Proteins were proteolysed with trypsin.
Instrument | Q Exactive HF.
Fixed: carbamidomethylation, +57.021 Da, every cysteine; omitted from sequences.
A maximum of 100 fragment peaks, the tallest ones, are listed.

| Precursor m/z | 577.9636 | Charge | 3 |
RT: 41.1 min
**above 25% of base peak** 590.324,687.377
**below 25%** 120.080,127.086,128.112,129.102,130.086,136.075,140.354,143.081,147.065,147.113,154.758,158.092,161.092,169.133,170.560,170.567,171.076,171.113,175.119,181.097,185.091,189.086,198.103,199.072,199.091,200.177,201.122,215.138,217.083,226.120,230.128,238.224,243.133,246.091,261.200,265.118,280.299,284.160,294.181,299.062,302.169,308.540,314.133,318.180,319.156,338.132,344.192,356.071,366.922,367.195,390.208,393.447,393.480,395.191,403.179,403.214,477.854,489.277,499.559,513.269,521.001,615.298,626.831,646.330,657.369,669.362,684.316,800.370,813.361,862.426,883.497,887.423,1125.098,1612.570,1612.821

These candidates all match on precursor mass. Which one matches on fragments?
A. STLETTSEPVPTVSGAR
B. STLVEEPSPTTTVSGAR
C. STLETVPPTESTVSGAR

A. Matched b and y ions: 9 for A, 6 for B and 6 for C.

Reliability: 0.99
What each peak is: 175.119 y1, 390.208 y4, 489.277 y5, 590.324 y6, 687.377 y7, 344.192 y7²⁺, 883.497 y9, 189.086 b2, 302.169 b3, 158.092 y1-NH3, 669.362 y7-H2O, 171.076 b2-H2O, 284.160 b3-H2O, 615.298 b6-H2O, 161.092 a2, 199.072 internal-SE-H2O, 201.122 internal-TV, 215.138 internal-TL, 217.083 internal-SE, 243.133 internal-LE, 294.181 internal-PVP, 314.133 internal-SEP, 513.269 internal-PTVSGA